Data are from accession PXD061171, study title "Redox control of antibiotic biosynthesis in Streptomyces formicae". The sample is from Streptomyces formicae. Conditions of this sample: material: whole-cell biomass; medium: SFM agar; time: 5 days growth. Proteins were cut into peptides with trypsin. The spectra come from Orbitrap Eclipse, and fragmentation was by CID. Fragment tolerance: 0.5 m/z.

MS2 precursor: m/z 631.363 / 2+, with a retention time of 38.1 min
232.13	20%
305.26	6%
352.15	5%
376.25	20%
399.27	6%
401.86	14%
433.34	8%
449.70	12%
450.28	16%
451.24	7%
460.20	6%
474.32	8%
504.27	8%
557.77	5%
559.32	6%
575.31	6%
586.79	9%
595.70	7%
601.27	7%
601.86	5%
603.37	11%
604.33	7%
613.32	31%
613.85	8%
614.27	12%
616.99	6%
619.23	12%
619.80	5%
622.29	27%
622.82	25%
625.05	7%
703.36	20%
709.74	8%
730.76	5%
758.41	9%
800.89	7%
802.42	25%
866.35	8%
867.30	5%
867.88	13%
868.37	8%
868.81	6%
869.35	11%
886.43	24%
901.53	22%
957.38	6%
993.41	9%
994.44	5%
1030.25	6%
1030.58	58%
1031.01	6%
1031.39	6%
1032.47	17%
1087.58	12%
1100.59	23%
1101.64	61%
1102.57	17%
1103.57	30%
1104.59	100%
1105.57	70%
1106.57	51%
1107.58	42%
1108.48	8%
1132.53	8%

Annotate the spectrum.
232.13 -> y2, 460.20 -> y4, 559.32 -> y5, 758.41 -> y7, 886.43 -> y8, 376.25 -> b1, 504.27 -> b2, 575.31 -> b3, 703.36 -> b4, 802.42 -> b5, 901.53 -> b6, 1030.58 -> b7, 1087.58 -> b8, 868.37 -> y8-H2O, 869.35 -> y8-NH3, 622.29 -> parent-H2O++

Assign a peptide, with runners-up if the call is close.
[TMTpro]-AQAQVVEGR
Est. probability: 99%

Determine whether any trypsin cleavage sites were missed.
No.